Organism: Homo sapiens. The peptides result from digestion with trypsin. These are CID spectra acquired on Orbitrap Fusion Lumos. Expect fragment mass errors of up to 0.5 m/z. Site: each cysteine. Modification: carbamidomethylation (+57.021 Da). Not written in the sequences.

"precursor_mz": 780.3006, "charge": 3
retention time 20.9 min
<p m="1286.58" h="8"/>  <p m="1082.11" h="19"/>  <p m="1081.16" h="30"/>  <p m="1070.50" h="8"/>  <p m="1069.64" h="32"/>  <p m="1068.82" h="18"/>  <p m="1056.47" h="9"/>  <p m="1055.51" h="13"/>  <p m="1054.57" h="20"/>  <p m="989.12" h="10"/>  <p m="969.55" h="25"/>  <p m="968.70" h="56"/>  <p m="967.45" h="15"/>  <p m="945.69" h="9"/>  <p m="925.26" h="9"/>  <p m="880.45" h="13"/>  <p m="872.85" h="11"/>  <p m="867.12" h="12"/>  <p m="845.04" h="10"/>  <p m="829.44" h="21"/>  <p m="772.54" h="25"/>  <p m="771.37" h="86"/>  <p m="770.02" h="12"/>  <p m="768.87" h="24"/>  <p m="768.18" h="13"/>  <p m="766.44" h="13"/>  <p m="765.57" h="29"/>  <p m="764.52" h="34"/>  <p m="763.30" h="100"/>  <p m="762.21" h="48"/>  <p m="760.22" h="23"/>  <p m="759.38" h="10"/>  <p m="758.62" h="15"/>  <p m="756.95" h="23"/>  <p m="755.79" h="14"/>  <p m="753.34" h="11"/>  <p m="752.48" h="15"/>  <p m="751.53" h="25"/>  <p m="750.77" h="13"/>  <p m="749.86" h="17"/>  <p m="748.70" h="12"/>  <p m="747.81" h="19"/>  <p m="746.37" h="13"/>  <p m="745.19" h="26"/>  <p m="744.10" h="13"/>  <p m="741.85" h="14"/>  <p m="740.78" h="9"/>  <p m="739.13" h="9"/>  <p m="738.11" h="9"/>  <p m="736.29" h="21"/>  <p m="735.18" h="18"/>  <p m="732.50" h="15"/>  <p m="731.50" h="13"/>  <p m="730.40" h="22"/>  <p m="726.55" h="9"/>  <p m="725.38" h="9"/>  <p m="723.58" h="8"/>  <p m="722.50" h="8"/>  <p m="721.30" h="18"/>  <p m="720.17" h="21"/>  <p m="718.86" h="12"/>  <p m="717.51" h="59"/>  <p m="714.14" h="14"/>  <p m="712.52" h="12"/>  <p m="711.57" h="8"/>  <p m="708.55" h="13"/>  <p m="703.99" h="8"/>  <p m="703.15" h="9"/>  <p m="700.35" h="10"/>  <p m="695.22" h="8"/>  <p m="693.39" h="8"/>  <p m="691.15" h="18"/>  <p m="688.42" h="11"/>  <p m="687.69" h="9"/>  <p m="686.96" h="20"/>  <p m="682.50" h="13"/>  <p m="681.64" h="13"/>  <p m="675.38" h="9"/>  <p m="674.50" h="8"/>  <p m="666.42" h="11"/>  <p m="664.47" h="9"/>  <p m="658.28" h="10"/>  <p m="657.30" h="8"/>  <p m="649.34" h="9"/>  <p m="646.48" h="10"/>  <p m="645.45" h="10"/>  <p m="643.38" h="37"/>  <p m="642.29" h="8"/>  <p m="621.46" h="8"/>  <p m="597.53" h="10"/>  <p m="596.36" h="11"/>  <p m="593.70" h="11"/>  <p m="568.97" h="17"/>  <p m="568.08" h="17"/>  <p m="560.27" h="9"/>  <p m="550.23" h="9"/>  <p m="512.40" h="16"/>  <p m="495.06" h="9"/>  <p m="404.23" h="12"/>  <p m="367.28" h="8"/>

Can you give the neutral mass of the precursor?
2337.880 Da, the result of (m/z minus 1.00728) times 3.

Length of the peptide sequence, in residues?
The peptide is 18 residues long.

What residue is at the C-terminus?
C, that is, cysteine.

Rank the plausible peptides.
TTYCRPSCCVSSCCRPQC
Chance of being right: 99%

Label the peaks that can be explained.
404.23	y3
560.27	y4
593.70	b9^2+
643.38	b10^2+
657.30	y10^2+
686.96	b11^2+
720.17	y5
730.40	b12^2+
829.44	y13^2+
880.45	y6
967.45	y7
968.70	b15^2+
1054.57	y8
1055.51	y8 iso1
1068.82	y16^2+
1081.16	b17^2+